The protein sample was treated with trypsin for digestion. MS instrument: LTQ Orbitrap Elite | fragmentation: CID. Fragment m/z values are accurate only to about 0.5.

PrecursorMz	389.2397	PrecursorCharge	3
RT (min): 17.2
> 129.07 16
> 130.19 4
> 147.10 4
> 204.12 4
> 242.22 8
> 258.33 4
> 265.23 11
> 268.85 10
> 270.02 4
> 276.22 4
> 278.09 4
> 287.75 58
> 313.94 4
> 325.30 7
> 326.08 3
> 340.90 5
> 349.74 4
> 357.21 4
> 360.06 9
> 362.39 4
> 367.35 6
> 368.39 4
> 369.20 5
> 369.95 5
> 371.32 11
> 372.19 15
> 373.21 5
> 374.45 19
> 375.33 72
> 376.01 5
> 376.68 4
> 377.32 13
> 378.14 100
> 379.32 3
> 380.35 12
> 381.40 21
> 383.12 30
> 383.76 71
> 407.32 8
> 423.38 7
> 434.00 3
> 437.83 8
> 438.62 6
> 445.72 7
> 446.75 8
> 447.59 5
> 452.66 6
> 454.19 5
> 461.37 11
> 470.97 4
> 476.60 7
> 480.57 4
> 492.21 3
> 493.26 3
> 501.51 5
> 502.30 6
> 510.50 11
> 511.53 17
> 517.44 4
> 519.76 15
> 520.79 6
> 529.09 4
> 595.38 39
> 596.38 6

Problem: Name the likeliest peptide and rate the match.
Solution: RIHELEKIK
How sure: 0.90

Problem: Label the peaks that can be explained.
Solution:
129.07 a1 or y1-H2O
147.10 y1
242.22 a2 or y2-H2O
268.85 b4^2
371.32 y3-NH3 or y6-H2O^2
380.35 y6^2
407.32 b3
510.50 b8^2
517.44 y4

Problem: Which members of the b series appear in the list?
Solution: b3, b4 and b8.

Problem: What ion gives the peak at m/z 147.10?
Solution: The ion y1 accounts for m/z 147.10: the last residue (K), charge 1+.

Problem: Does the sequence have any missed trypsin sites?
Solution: 2, on the C-terminal side of R1 and K7.

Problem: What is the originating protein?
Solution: Myosin-2 (Myh2, G3UW82), residues 1529 to 1537; it is shared, with other genes numbering 1.